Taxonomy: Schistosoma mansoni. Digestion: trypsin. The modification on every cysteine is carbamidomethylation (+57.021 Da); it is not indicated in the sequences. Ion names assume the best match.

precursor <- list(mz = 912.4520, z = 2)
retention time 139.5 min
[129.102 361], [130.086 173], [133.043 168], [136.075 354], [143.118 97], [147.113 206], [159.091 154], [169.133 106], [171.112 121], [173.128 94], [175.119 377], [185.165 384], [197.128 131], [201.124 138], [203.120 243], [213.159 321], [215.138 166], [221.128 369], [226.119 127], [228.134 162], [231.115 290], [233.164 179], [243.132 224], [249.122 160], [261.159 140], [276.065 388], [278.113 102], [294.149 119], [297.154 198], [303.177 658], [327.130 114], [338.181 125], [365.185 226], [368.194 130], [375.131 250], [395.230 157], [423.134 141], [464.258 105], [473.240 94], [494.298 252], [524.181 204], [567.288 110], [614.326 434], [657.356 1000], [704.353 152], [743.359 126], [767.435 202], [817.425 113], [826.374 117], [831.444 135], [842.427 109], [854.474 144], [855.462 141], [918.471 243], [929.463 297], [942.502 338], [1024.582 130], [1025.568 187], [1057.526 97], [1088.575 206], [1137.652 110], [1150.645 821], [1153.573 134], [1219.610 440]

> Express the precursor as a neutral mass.
1822.889 Da [(m/z − 1.00728) × 2].

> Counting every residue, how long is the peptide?
Residue count: 17.

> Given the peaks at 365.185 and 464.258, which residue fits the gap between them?
Gap: 99.073 | Match: valine (V) | Residue mass: 99.068

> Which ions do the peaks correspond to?
| m/z | ion |
|---|---|
| 147.113 | y1+ |
| 294.149 | y2+ |
| 365.185 | y3+ |
| 464.258 | y4+ |
| 831.444 | y8+ |
| 918.471 | y9+ |
| 1088.575 | y11+ |
| 249.122 | b2+ |
| 524.181 | b4+ |
| 129.102 | y1-H2O+ |
| 130.086 | y1-NH3+ |
| 854.474 | y9-CH4SO+ |
| 1024.582 | y11-CH4SO+ |
| 231.115 | b2-H2O+ |
| 221.128 | a2+ |
| 133.043 | imm C(cam) |

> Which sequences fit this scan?
TFCDVLGLSPAQAVAM[Oxidation]K
ID confidence: secure, 99%
Competing matches: -

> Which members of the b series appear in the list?
b2 and b4.

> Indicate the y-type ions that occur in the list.
y1, y2, y3, y4, y8, y9 and y11.

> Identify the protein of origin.
Sm 20.8 (Sm 20.8, P91804), residues 57 to 73.